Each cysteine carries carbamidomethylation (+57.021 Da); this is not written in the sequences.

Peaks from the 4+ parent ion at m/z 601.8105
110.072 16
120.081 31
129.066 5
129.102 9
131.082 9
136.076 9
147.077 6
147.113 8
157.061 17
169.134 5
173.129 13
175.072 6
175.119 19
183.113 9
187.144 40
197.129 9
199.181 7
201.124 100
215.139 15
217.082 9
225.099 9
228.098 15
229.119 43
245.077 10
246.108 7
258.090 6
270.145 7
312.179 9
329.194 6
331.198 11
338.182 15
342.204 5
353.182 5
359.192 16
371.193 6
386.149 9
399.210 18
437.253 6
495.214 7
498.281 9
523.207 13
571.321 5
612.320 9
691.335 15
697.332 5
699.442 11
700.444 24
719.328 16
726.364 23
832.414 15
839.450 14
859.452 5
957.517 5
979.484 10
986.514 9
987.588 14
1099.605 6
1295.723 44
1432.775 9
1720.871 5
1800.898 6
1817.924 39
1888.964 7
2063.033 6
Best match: DLISSAPCQHPVIFLNNVSHR (confidence 99%)
Mods: only the fixed ones | Error: +0.5 ppm | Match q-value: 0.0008 | Precursor neutral mass: 2403.213 Da | Order taken from the database: D1-L2, C8-Q9, P11-V12
Marked peaks: 110.072 -> imm(H) | 120.081 -> imm(F) | 147.077 -> int SS-28 | 157.061 -> int SS-18 | 169.134 -> int PV-28 | 175.072 -> int SS | 175.119 -> y1 | 197.129 -> int PV | 201.124 -> a2 | 225.099 -> int SH | 228.098 -> int SSA-18 | 229.119 -> b2 | 246.108 -> int SSA | 258.090 -> int PC | 312.179 -> y2 | 342.204 -> b3 | 359.192 -> int ISSA | 386.149 -> int PCQ | 399.210 -> y3 | 498.281 -> y4 | 523.207 -> int PCQH | 612.320 -> y5 | 719.328 -> int PCQHPV | 726.364 -> y6 | 839.450 -> y7 | 986.514 -> y8 | 1099.605 -> y9 | 1295.723 -> y11 | 1432.775 -> y12 | 1720.871 -> y14 | 1800.898 -> y15-17 | 1817.924 -> y15 | 1888.964 -> y16 | 2063.033 -> y18

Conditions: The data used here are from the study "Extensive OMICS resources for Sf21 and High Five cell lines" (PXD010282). The study covers Spodoptera frugiperda and Trichoplusia ni. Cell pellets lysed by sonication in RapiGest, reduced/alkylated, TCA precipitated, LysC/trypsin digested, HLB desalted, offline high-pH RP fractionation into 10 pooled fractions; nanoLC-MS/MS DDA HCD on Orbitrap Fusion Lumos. Sample details: strain: Sf21; material: cells; extract: tryptic peptides, high pH reversed-phase prefractionated; method: MaxQuant Andromeda peak list, HCD FTMS. Proteins were cut into peptides with trypsin. Note that fragments of known charge are reported as if singly charged.